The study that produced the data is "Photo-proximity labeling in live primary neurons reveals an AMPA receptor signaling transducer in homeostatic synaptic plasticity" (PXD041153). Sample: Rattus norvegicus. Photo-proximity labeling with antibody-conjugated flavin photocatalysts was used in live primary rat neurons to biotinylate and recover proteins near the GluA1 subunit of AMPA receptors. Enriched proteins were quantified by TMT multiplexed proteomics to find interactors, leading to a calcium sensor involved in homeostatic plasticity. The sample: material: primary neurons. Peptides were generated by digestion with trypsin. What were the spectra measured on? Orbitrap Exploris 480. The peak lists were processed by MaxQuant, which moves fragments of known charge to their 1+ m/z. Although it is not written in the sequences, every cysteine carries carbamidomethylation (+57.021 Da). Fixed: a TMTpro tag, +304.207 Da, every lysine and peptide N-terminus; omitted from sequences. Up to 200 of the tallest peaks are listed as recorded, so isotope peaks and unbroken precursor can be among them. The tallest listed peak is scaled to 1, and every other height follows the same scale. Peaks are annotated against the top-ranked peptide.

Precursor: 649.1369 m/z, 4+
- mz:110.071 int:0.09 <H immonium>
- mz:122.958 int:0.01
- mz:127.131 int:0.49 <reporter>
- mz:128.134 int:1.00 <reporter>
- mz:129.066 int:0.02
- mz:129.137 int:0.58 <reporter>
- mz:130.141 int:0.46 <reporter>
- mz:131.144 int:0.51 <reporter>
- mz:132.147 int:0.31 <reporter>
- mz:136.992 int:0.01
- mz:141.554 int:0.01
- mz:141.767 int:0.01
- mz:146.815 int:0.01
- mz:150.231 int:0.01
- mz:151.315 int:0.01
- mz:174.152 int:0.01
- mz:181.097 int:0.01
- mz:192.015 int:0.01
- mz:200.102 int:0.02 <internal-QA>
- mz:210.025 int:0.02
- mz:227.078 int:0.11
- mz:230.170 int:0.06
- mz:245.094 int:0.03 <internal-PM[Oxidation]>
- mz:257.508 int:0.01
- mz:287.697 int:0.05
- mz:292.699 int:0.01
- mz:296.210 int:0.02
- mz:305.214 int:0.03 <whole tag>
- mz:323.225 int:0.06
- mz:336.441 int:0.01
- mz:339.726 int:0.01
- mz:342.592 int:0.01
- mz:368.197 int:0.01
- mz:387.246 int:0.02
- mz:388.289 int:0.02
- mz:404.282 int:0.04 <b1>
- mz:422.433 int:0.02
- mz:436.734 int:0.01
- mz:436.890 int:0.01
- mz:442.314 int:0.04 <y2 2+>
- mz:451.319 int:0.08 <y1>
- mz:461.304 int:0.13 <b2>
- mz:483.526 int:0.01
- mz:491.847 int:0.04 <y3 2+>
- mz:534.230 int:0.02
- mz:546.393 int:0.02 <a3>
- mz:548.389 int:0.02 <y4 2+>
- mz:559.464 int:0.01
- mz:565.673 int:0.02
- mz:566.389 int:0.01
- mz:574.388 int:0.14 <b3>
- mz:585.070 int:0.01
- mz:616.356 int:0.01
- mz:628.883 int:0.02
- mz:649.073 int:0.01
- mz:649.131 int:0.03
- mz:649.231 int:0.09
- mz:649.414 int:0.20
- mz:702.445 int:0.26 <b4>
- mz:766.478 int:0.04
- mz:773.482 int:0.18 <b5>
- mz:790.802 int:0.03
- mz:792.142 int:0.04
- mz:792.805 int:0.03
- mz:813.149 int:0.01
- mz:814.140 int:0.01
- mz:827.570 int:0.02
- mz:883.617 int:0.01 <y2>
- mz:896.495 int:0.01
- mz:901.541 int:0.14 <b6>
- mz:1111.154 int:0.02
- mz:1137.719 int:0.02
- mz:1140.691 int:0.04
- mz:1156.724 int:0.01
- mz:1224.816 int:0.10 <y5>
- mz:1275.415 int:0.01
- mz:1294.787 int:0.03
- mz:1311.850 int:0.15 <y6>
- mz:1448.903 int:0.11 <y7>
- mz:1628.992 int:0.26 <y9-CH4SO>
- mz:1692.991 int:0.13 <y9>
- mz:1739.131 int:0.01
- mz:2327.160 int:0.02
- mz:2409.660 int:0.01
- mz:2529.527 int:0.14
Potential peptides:
#1 VGLQAQPM[Oxidation]HSELVKK - 0.99
PTMs: oxidation on M8; Calculated monoisotopic mass: 2592.5243 Da; Precursor error: -2.2 ppm; Explained intensity: 78%; Bond coverage: 13 of 14; Precursor neutral mass: 2592.518 Da